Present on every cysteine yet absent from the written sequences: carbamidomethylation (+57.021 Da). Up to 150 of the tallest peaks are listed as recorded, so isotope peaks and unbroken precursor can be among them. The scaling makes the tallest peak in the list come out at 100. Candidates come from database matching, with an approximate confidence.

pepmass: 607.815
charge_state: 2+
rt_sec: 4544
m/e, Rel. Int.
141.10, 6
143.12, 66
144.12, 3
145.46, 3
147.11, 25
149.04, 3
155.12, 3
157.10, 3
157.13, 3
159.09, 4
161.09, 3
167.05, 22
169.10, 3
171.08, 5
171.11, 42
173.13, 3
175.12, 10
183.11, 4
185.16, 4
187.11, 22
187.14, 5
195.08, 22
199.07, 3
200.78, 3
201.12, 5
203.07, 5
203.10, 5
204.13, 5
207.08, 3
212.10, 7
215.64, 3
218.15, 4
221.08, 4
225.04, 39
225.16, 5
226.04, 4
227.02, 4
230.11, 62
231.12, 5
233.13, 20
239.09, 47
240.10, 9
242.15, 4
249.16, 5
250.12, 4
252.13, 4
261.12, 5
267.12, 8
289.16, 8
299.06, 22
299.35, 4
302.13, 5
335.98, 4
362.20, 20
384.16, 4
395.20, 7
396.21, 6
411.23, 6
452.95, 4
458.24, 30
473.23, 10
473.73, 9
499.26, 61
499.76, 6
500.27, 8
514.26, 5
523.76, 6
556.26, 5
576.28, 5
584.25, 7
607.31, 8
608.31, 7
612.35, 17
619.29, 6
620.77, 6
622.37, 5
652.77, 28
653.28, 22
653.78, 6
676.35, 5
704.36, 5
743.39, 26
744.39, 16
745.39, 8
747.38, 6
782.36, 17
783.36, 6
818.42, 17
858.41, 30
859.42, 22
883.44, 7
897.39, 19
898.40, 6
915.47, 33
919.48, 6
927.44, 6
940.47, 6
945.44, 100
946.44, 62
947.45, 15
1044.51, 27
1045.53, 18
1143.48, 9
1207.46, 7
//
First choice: GLVSDMIHGGTK - confident, 98%
Modifications: none | Theoretical neutral mass: 1213.6125 Da | Matched intensity: 42% | Bond coverage: 8 of 11 | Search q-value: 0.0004
Interpreted peaks: 945.44: y9+ | 143.12: a2+ | 946.44: y9+ isotope | 499.26: y5+ | 171.11: b2+ | 858.41: y8+ | 1044.51: y10+ | 743.39: y7+ | 147.11: y1+ | 859.42: y8+ isotope | 362.20: y4+ | 612.35: y6+ | 744.39: y7+ isotope | 947.45: y9+ 2nd isotope | 473.23: y9++ | 473.73: y9++ isotope | 500.27: y5+ isotope | 927.44: y9-H2O+ | 302.13: int(VSD) | 144.12: a2+ isotope

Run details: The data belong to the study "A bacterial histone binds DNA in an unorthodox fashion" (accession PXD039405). The sample: organism: Bdellovibrio bacteriovorus; material: cells; extract: whole cell extract; method: Q Exactive, HCD, 120 min gradient. enzyme=trypsin. Ion dissociation was performed by HCD.